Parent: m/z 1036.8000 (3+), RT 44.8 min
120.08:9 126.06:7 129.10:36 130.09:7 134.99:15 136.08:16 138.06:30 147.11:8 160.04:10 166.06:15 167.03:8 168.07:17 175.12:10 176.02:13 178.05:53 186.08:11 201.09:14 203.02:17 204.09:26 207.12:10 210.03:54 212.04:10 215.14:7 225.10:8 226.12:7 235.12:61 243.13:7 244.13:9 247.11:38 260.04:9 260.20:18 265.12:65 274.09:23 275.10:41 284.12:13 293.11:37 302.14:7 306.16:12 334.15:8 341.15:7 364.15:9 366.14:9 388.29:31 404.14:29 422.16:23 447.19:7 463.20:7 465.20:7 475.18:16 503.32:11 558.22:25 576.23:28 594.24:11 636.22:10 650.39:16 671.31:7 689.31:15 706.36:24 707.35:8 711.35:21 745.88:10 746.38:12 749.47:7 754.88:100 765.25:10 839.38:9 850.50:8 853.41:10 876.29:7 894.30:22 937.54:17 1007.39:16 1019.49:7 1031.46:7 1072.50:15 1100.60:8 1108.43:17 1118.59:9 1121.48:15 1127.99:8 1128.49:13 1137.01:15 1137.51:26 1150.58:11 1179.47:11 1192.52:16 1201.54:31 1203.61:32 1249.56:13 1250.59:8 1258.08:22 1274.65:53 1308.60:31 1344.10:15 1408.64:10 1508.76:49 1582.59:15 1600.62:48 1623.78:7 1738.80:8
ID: EYEATLEECCAKDDPHACYSTVFDKLK (very strong)
Modified residues: none
Chemical formula: C134H202N32O47S3
Monoisotopic mass: 3107.3562 Da
Mass error: +7.1 ppm
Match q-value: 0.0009
From protein: Albumin (ALB, P02769)
Protein's organism: Bos taurus
Order not fixed by the main ion series: E1-Y2, C9-K12
Fragment matches: 120.08 immonium F | 129.10 y1-H2O | 130.09 y1-NH3 | 136.08 immonium Y | 147.11 y1 | 201.09 int(EA) | 207.12 int(PH-CO) | 215.14 int(TL) | 235.12 int(PH) | 243.13 int(LE) | 244.13 int(KD) | 260.20 y2 | 265.12 a2 | 275.10 b2-H2O | 284.12 int(EAT-H2O) | 293.11 b2 | 302.14 int(EAT) | 306.16 int(PHA) | 364.15 int(YEA) | 388.29 y3 | 404.14 b3-H2O | 422.16 b3 | 465.20 int(YEAT) | 475.18 b4-H2O | 503.32 y4 | 576.23 b5-H2O | 594.24 b5 | 650.39 y5 | 689.31 b6-H2O | 706.36 y12 2+ | 745.88 y13-H2O 2+ | 746.38 y13-NH3 2+ | 749.47 y6 | 754.88 y13 2+ | 850.50 y7 | 937.54 y8 | 1072.50 y19 2+ | 1100.60 y9 | 1127.99 y20-H2O 2+ | 1128.49 y20-NH3 2+ | 1137.01 y20 2+ | 1137.51 y20 2+ isotope | 1192.52 y21-H2O 2+ | 1201.54 y21 2+ | 1203.61 y10 | 1249.56 y22-NH3 2+ | 1258.08 y22 2+ | 1274.65 y11 | 1308.60 y23 2+ | 1344.10 y24 2+ | 1408.64 y25 2+ | 1508.76 y13 | 1582.59 b14-H2O | 1600.62 b14 | 1623.78 y14 | 1738.80 y15

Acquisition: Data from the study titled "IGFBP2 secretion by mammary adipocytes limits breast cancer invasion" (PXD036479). The sample derives from Homo sapiens. Sample conditions: material: conditioned medium; extract: GFP-trap immunoprecipitation after DTBP cross-linking. Protein digestion was performed with trypsin. Instrument: Q Exactive HF; fragmentation: HCD.